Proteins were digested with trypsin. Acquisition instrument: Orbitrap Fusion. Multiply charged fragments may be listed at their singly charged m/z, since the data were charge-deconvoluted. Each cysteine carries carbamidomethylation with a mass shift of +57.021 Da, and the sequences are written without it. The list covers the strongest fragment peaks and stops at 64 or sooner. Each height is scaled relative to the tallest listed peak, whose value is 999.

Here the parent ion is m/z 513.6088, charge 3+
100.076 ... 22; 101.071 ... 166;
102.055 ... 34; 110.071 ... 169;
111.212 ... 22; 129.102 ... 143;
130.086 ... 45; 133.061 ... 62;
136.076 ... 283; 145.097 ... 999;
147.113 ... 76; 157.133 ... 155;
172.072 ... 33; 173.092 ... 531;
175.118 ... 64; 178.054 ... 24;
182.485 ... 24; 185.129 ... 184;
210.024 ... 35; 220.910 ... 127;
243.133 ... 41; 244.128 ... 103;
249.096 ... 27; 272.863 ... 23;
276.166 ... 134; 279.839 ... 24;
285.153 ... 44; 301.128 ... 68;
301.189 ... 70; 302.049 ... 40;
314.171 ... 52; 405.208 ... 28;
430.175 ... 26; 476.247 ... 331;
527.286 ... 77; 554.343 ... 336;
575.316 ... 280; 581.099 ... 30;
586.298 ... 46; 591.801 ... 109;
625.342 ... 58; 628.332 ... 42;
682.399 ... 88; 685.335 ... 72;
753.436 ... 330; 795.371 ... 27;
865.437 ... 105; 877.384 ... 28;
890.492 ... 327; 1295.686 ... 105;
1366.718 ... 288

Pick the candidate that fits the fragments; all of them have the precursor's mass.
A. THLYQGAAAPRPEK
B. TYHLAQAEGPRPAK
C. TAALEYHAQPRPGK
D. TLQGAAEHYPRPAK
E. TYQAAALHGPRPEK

TAALEYHAQPRPGK, listed as C.

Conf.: 99%
Fragment matches:
101.071 → imm. Q
102.055 → imm. E
110.071 → imm. H
129.102 → y1-H2O
130.086 → y1-NH3
136.076 → imm. Y
145.097 → a2
147.113 → y1
157.133 → int AL-CO
173.092 → b2
185.129 → int AL
243.133 → int LE
244.128 → b3
301.128 → int YH
301.189 → y3
314.171 → int ALE
430.175 → int EYH
527.286 → y9^2
554.343 → y5
591.801 → y10^2
682.399 → y6
753.436 → y7
890.492 → y8
1295.686 → y11
1366.718 → y12